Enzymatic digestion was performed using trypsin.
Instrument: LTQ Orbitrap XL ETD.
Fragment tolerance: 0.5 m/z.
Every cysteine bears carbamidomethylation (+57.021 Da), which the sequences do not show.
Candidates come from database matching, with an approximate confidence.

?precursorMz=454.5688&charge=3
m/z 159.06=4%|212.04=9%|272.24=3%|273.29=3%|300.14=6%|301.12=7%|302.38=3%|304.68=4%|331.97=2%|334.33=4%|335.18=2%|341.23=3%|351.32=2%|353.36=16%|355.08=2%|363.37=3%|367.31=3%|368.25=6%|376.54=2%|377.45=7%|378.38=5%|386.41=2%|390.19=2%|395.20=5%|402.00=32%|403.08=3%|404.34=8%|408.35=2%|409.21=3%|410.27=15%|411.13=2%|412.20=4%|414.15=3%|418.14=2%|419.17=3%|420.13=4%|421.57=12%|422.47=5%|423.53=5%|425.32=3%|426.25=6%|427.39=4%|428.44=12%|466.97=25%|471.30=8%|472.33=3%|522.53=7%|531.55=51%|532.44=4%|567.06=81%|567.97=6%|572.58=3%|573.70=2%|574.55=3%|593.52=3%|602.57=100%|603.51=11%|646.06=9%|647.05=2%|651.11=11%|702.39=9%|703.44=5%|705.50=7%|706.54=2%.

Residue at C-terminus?
That is arginine (R).

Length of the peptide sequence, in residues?
Residue count: 13.

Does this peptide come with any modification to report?
No reportable modification.

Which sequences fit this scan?
ASAAEINPHPAQR
Estimated probability: 99%

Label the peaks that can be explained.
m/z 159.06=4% [b2+]|212.04=9% [b3-H2O+]|272.24=3% [none]|273.29=3% [none]|300.14=6% [none]|301.12=7% [b4+]|302.38=3% [none]|304.68=4% [none]|331.97=2% [none]|334.33=4% [none]|335.18=2% [none]|341.23=3% [none]|351.32=2% [none]|353.36=16% [y6++]|355.08=2% [none]|363.37=3% [none]|367.31=3% [none]|368.25=6% [none]|376.54=2% [none]|377.45=7% [none]|378.38=5% [none]|386.41=2% [none]|390.19=2% [none]|395.20=5% [none]|402.00=32% [y11+++]|403.08=3% [none]|404.34=8% [none]|408.35=2% [none]|409.21=3% [none]|410.27=15% [y7++]|411.13=2% [none]|412.20=4% [none]|414.15=3% [none]|418.14=2% [none]|419.17=3% [none]|420.13=4% [none]|421.57=12% [none]|422.47=5% [none]|423.53=5% [none]|425.32=3% [none]|426.25=6% [none]|427.39=4% [none]|428.44=12% [none]|466.97=25% [y8++]|471.30=8% [y4+]|472.33=3% [y4+ iso1]|522.53=7% [none]|531.55=51% [y9++]|532.44=4% [none]|567.06=81% [y10++]|567.97=6% [none]|572.58=3% [none]|573.70=2% [none]|574.55=3% [none]|593.52=3% [none]|602.57=100% [y11++]|603.51=11% [none]|646.06=9% [y12++]|647.05=2% [none]|651.11=11% [none]|702.39=9% [none]|703.44=5% [none]|705.50=7% [y6+]|706.54=2% [y6+ iso1].

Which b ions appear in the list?
b2 and b4.